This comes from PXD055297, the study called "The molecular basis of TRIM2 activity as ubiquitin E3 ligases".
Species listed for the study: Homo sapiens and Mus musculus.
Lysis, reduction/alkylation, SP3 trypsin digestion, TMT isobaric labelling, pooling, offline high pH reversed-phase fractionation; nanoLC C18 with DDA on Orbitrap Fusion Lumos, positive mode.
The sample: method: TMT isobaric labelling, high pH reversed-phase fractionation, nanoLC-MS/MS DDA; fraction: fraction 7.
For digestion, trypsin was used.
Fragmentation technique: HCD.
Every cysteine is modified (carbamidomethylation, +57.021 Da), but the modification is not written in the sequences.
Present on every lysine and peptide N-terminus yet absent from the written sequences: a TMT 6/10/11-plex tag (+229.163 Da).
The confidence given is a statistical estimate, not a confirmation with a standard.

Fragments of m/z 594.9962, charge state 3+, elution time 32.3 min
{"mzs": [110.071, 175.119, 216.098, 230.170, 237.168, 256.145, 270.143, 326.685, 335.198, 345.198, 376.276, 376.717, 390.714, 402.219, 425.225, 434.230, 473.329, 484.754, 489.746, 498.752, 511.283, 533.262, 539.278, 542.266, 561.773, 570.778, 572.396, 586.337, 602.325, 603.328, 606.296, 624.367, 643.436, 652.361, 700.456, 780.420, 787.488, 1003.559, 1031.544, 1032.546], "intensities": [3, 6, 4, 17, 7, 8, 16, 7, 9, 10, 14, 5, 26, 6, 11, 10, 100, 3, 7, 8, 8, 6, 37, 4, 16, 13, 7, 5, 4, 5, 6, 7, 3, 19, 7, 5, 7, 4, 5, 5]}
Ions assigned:
m/z 376.276: y(1) +K
m/z 473.329: y(2) +P
m/z 237.168: y(2)^2
m/z 572.396: y(3) +V
m/z 643.436: y(4) +A
m/z 700.456: y(5) +G
m/z 787.488: y(6) +S
m/z 1003.559: y(8) +SE
m/z 345.198: b(1) +N(deam)
m/z 402.219: b(2) +G
m/z 539.278: b(3) +H
m/z 270.143: b(3)^2
m/z 652.361: b(4) +L
m/z 326.685: b(4)^2
m/z 780.420: b(5) +Q
m/z 390.714: b(5)^2
m/z 434.230: b(6)^2 +S
m/z 498.752: b(7)^2 +E
m/z 542.266: b(8)^2 +S
m/z 570.778: b(9)^2 +G
m/z 606.296: b(10)^2 +A
m/z 425.225: b(6)-H2O^2
m/z 489.746: b(7)-H2O^2
m/z 533.262: b(8)-H2O^2
m/z 561.773: b(9)-H2O^2
m/z 511.283: a(3)
m/z 624.367: a(4)
m/z 216.098: internal QS
m/z 110.071: imm. H
m/z 230.170: intact tag
Likeliest peptide: N(deam)GHLQSESGAVPK, almost certain
Modifications: deamidation on N1
Molecular formula: C71[13C]8H129N19[15N]2O25
Precursor error: -0.6 ppm
Cleavages seen: 12 of 12
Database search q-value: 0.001
Order taken from the database: none